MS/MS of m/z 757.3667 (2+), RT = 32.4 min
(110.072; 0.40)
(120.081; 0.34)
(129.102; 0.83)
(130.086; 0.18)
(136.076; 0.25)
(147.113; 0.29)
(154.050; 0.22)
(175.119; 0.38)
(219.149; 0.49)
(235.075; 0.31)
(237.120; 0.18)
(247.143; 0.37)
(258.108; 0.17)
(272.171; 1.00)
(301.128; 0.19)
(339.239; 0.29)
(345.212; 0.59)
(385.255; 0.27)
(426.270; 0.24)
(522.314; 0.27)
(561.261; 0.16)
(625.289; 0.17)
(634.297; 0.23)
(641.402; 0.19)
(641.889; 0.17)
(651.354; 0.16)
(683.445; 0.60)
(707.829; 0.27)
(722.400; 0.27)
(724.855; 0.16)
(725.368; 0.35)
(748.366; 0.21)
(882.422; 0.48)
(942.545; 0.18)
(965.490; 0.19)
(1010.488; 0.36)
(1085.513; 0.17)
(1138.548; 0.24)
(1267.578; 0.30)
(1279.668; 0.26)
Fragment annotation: {"y1": 175.119, "y2": 272.171, "y3": 385.255, "y4": 522.314, "y5": 651.354, "y6": 722.400, "y7": 882.422, "y8": 1010.488, "y9": 1138.548, "y10": 1267.578, "y10++": 634.297, "y11++": 707.829, "b2": 247.143, "y9-NH3++": 561.261, "y10-H2O++": 625.289, "a2": 219.149, "precursor-H2O++": 748.366, "internal EQ": 258.108, "H immonium": 110.072, "F immonium": 120.081}
Possible sequences:
1. VFEQQC[+57.0215]AEHLPR [high]
Formula: C65H100N20O20S
Error: +3.0 ppm
Intensity explained: 53%
Bond coverage: 11 of 11
Observed mass: 1512.719 Da
Residues the ladder does not order: none
Probably mixed in: SM[+15.9949]SSYC[+57.0215]VPLKPTK/2 at m/z 757.37, with y1 147.113, b2 235.075, y3 345.212, y6 683.445, y8 942.545, y11 1279.668

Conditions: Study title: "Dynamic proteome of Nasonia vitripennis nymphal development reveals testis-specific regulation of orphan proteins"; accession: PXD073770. The sample material stems from Nasonia vitripennis. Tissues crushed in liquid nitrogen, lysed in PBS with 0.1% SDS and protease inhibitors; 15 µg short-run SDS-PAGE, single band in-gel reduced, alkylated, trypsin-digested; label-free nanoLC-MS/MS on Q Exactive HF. The sample was digested using trypsin. Instrument used: Q Exactive HF.